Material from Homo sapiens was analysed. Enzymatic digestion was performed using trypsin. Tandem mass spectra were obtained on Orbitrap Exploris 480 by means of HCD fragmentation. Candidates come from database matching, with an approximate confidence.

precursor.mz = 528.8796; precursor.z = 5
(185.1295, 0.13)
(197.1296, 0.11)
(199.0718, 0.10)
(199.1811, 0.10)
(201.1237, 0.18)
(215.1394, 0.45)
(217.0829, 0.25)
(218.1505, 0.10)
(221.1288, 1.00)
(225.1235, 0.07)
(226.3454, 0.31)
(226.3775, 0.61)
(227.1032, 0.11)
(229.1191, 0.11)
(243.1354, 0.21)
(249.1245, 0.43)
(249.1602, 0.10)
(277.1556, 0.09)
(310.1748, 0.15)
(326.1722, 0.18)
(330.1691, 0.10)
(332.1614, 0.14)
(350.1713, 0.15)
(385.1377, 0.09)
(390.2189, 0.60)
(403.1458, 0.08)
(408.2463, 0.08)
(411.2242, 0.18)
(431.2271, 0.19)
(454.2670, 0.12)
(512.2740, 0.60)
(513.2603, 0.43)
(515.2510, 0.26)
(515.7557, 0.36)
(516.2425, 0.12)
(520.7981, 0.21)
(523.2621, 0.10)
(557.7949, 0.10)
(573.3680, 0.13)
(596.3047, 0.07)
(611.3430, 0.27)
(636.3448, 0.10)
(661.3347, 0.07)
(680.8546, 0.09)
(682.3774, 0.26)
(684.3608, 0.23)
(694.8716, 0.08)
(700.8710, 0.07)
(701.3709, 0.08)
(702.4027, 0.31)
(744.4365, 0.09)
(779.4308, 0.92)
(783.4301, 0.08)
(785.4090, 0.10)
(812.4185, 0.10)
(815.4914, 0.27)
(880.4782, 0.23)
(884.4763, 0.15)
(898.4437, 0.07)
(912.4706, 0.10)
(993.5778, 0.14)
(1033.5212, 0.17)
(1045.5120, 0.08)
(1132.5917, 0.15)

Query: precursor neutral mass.
2639.362 Da, which is the difference m/z − 1.00728 multiplied by 5.

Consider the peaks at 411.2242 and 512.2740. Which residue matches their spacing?
The spacing of 101.0498 matches threonine (T), whose residue mass is 101.0477.

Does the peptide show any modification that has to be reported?
No reportable modification.

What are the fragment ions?
m/z 310.1748: y(2) +YK
m/z 411.2242: y(3) +T
m/z 512.2740: y(4) +T
m/z 611.3430: y(5) +V
m/z 682.3774: y(6) +A
m/z 779.4308: y(7) +P
m/z 390.2189: y(7) 2+
m/z 880.4782: y(8) +T
m/z 249.1245: b(2) +TF
m/z 350.1713: b(3) +T
m/z 1033.5212: b(9)
m/z 1132.5917: b(10) +V
m/z 680.8546: b(12) 2+ +ID
m/z 332.1614: b(3)-H2O
m/z 431.2271: b(4)-H2O
m/z 557.7949: b(10)-H2O 2+
m/z 221.1288: a(2)
m/z 197.1296: internal LT-H2O
m/z 199.0718: internal SE-H2O
m/z 201.1237: internal TV
m/z 215.1394: internal LT
m/z 217.0829: internal SE
m/z 225.1235: internal EL-H2O
m/z 227.1032: internal PE
m/z 229.1191: internal EV
m/z 243.1354: internal EL
m/z 326.1722: internal PEV
m/z 330.1691: internal VTE
m/z 403.1458: internal DASE
m/z 454.2670: internal KPEV

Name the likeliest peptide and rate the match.
TFTVTEKPEVIDASELTPAVTTYK, secure, 99%